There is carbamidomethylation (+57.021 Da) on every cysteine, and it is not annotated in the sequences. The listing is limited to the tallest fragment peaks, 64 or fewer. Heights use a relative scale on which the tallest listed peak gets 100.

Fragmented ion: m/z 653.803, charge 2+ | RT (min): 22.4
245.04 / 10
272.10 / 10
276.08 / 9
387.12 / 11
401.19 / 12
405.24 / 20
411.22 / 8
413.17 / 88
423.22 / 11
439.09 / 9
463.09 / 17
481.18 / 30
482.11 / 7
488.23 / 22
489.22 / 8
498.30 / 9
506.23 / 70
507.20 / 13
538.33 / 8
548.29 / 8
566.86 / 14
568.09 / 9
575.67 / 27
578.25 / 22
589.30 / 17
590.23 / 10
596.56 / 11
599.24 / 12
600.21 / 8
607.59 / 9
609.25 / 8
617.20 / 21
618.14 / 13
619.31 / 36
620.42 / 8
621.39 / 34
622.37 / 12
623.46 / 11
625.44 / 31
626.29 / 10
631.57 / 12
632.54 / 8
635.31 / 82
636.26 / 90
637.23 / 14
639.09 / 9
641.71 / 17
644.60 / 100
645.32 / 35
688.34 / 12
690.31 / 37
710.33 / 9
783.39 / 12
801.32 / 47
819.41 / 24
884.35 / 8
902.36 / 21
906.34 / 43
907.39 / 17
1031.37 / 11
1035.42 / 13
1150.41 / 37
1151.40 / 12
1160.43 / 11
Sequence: GVDESEALTEEK (prob. 99%)
PTMs: none
Chemical formula: C53H87N13O25
Specificity: one end was not made by the enzyme
Residues the ladder does not order: none
Peak labels:
272.10	b3
276.08	y2
387.12	y3-H2O
401.19	b4
405.24	y3
488.23	b5 or y4-H2O
506.23	y4
507.20	y4 iso1
599.24	b6-H2O
617.20	b6
619.31	y5
620.42	y5 iso1
625.44	y11++
644.60	precursor-H2O++
688.34	b7
690.31	y6
783.39	b8-H2O
801.32	b8
819.41	y7
884.35	b9-H2O
902.36	b9
906.34	y8
907.39	y8 iso1
1031.37	b10
1035.42	y9
1150.41	y10
1151.40	y10 iso1
1160.43	b11

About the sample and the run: Experimental condition: run type: standard; material: synthetic tryptic peptide pool. Note that the data were acquired on Orbitrap Fusion ETD with CID fragmentation. Fragment tolerance: 0.5 m/z. The peptides are synthetic standards.